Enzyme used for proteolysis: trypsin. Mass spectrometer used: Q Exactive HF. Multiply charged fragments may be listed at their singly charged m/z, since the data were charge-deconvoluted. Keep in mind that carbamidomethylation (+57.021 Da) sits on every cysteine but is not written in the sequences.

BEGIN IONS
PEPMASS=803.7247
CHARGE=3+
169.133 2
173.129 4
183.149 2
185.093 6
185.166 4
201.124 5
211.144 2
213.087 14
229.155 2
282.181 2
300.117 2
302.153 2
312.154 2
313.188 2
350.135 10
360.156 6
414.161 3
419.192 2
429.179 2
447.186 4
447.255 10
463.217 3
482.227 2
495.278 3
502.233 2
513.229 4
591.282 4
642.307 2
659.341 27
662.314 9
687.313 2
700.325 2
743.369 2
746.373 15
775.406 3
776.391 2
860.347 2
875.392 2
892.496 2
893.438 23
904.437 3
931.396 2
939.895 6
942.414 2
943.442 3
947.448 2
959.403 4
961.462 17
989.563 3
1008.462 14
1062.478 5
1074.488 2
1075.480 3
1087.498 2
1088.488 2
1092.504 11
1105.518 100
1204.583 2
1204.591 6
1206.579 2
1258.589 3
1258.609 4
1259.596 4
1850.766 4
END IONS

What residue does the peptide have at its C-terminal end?
The residue is lysine (K).

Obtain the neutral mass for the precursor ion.
Using (m/z − 1.00728) × 3, the mass is 2408.152 Da.

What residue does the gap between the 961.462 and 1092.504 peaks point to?
Here the gap is 131.042, a match for methionine (M) with its residue mass of 131.040.

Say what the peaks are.
m/z 447.255: y4
m/z 659.341: y6
m/z 746.373: y7
m/z 893.438: y8
m/z 1008.462: y9
m/z 1105.518: y10
m/z 1204.583: y11
m/z 350.135: b3
m/z 463.217: b4
m/z 591.282: b5
m/z 662.314: b6
m/z 775.406: b7
m/z 904.437: b8
m/z 961.462: b9
m/z 1092.504: b10
m/z 229.155: y2-NH3
m/z 642.307: y6-NH3
m/z 1087.498: y10-H2O
m/z 1088.488: y10-NH3
m/z 943.442: b9-H2O
m/z 1074.488: b10-H2O
m/z 1075.480: b10-NH3
m/z 185.093: int. SP
m/z 213.087: int. PD
m/z 300.117: int. SPD
m/z 302.153: int. GMI
m/z 312.154: int. VPD
m/z 313.188: int. LQA
m/z 360.156: int. PDF
m/z 414.161: int. PDSN
m/z 447.186: int. PDFS
m/z 513.229: int. PDSNV

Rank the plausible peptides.
1. ADYLQALEGMIVPDFSPDSNVK - 99%

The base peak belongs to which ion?
Peak m/z 1105.518 -> y10: the last 10 residues (PDFSPDSNVK), charge 1+.

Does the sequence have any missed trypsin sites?
None.

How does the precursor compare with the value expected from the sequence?
-2.0 ppm, based on a calculated m/z of 803.7263.

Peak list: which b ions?
b3, b4, b5, b6, b7, b8, b9 and b10.